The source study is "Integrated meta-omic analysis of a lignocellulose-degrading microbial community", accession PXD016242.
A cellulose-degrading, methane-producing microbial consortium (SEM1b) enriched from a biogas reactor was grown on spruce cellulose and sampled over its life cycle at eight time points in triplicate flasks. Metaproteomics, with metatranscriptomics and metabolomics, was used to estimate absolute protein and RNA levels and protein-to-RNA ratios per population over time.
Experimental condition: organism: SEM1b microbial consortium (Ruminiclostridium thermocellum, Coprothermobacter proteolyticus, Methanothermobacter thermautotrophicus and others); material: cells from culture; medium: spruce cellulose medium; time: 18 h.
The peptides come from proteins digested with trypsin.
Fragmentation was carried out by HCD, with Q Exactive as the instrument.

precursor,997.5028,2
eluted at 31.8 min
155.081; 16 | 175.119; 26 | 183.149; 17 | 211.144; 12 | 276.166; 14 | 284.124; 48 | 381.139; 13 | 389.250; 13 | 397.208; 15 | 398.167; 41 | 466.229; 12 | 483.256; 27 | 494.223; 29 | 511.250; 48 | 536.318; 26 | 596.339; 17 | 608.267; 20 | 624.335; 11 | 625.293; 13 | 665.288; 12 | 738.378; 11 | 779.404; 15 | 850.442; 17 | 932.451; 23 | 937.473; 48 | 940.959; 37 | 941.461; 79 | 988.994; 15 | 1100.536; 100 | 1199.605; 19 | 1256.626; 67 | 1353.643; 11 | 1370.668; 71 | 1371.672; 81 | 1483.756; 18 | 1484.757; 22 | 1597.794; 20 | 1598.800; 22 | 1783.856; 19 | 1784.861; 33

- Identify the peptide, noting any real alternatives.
  IPGENLNGVYSANEFLTR [99%]

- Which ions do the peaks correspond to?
  155.081: PG internal | 175.119: y1 | 183.149: a2 | 211.144: b2 | 276.166: y2 | 284.124: PGE internal | 389.250: y3 | 397.208: b4 | 398.167: PGEN internal | 483.256: a5 | 494.223: b5-NH3 | 511.250: b5 | 536.318: y4 | 596.339: a6 | 624.335: b6 | 625.293: PGENLN internal | 738.378: b7 | 779.404: y6 | 850.442: y7 | 932.451: y17-NH3^2 | 937.473: y8 | 940.959: y17^2 | 941.461: y17^2 M+1 | 988.994: precursor-NH3^2 | 1100.536: y9 | 1199.605: y10 | 1256.626: y11 | 1353.643: y12-NH3 | 1370.668: y12 | 1371.672: y12 M+1 | 1483.756: y13 | 1484.757: y13 M+1 | 1597.794: y14 | 1598.800: y14 M+1 | 1783.856: y16 | 1784.861: y16 M+1

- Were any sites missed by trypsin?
  None were missed.